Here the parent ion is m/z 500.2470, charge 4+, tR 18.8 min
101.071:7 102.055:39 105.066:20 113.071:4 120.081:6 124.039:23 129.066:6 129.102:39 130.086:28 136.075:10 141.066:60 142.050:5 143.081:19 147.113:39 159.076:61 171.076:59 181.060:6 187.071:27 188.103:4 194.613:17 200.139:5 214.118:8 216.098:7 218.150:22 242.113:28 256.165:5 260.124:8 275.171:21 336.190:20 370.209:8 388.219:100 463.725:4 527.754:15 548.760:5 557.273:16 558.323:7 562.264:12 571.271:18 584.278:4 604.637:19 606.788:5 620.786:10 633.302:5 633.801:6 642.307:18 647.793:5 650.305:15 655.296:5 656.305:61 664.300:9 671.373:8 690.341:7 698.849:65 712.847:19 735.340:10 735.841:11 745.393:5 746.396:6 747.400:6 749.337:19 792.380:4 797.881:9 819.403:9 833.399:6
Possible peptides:
1) GEP(+15.99)GARGERGEAGSP(+15.99)GIP(+15.99)GAK: 60%
What each peak is: 101.07 internal-GA-CO, 102.06 imm E, 129.07 internal-GA, 129.10 y1-H2O, 130.09 y1-NH3, 143.08 internal-P(+15.99)G-CO, 147.11 y1, 159.08 a2, 171.08 internal-P(+15.99)G, 187.07 b2, 194.61 y4^2, 200.14 y2-H2O, 216.10 internal-AGS, 218.15 y2, 242.11 internal-P(+15.99)GA, 275.17 y3, 336.19 y7^2, 370.21 y4-H2O, 388.22 y4, 463.73 b9^2, 558.32 y6, 584.28 b6, 604.64 y19^3, 620.79 b13^2, 655.30 b14-H2O^2, 664.30 b14^2, 671.37 y7, 698.85 y15-H2O^2, 749.34 b16^2

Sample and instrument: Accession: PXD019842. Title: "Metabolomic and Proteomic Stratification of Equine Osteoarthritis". This sample is of Equus caballus origin. Conditions of this sample: material: synovial fluid; extract: ProteoMiner depleted. Digested with trypsin. Acquired on Q Exactive.